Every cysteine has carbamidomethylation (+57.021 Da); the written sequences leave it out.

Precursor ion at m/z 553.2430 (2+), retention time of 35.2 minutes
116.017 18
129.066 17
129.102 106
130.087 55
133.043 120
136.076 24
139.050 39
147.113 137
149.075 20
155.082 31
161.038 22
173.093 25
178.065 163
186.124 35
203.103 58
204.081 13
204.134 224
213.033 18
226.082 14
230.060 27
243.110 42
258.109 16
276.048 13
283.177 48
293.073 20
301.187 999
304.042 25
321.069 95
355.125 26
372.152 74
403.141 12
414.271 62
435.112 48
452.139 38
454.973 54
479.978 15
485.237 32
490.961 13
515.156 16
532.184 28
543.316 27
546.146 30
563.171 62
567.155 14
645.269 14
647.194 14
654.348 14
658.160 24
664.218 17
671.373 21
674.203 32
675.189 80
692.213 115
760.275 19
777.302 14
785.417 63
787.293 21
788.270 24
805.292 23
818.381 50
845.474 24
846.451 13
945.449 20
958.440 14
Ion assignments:
147.113 → y1+ +K
204.134 → y2+ +G
301.187 → y3+ +P
414.271 → y4+ +I
543.316 → y5+ +E
671.373 → y6+ +Q
785.417 → y7+ +N
945.449 → y8+ +C
321.069 → b2+ +CC
435.112 → b3+ +N
563.171 → b4+ +Q
692.213 → b5+ +E
805.292 → b6+ +I
129.102 → y1-H2O+
130.087 → y1-NH3+
186.124 → y2-H2O+
283.177 → y3-H2O+
654.348 → y6-NH3+
546.146 → b4-NH3+
674.203 → b5-H2O+
675.189 → b5-NH3+
787.293 → b6-H2O+
788.270 → b6-NH3+
133.043 → a1+
293.073 → a2+
664.218 → a5+
777.302 → a6+
155.082 → int(PG)
243.110 → int(NQ)
258.109 → int(QE)
372.152 → int(NQE)
403.141 → int(CNQ)
485.237 → int(NQEI)
532.184 → int(CNQE)
Candidate peptides:
1. CCNQEIPGK (secure, 99%)
Modified residues: only the fixed ones
Calculated mass: 1104.4692 Da
Precursor mass error: +2.0 ppm
Explained intensity: 76%
Bond coverage: 8 of 8
Order not shown by the fragments: none

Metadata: This sample is of Homo sapiens origin. Sample details: strain: HEK293T; material: cells; method: Q Exactive, data-dependent MS/MS. The protein sample was treated with trypsin for digestion. Fragmentation by HCD.